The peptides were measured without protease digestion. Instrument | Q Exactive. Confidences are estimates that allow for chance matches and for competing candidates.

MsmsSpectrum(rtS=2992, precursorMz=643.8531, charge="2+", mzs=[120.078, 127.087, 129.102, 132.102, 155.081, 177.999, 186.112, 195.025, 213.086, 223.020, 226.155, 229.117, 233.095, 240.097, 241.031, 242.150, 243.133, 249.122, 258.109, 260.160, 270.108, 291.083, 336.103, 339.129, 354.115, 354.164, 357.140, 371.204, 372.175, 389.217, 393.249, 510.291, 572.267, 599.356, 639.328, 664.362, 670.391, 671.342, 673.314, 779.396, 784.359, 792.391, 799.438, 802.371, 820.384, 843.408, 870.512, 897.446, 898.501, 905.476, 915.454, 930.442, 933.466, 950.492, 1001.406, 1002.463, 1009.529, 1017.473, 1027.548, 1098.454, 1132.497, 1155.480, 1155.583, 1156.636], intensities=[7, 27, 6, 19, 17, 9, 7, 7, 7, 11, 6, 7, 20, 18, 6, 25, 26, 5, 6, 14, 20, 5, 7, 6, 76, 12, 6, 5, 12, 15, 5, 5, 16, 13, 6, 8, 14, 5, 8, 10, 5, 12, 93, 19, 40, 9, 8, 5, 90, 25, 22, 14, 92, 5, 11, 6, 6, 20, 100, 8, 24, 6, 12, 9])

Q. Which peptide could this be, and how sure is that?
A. KPYPIAEVEQL
Posterior probability: 99%

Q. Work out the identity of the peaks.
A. 132.10 -> y1; 226.16 -> b2; 242.15 -> y2-H2O; 243.13 -> y2-NH3; 260.16 -> y2; 371.20 -> b3-H2O; 372.18 -> y3-NH3; 389.22 -> b3; 510.29 -> internal-PIAEV; 599.36 -> b5; 670.39 -> b6; 671.34 -> internal-PYPIAE; 799.44 -> b7; 870.51 -> a8; 898.50 -> b8; 1009.53 -> b9-H2O; 1027.55 -> b9

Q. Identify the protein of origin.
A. Lon protease homolog 2, peroxisomal (LONP2, Q86WA8), residues 117 to 127.